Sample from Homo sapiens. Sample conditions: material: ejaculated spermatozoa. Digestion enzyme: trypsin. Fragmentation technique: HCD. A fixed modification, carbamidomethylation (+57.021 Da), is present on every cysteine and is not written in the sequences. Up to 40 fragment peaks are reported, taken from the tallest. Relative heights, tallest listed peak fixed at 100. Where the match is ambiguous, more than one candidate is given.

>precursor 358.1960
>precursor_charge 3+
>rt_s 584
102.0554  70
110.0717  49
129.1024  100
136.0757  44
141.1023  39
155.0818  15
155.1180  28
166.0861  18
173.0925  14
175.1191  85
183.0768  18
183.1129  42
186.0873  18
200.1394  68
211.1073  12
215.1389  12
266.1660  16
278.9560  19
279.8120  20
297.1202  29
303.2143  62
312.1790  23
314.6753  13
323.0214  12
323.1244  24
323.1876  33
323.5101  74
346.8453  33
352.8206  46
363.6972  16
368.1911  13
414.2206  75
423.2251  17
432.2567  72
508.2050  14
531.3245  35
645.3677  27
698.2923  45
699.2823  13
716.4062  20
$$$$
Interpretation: NLEANVEKR (0.99)
Molecular formula: C44H77N15O16
Theoretical neutral mass: 1071.5673 Da
Share of listed intensity explained: 44%
Source protein: Dynein axonemal heavy chain 10 (DNAH10, Q8IVF4)
Residues: 2496-2504
Species: Homo sapiens
Neutral mass: 1071.566 Da
Marked peaks:
175.12	y1
414.22	y7-H2O++
432.26	y3
102.06	Imm-E
200.14	a2
303.21	y2
531.32	y4
323.19	y5++
645.37	y5
716.41	y6
423.23	y7++
266.17	y4++
314.68	y5-NH3++
211.11	b2-NH3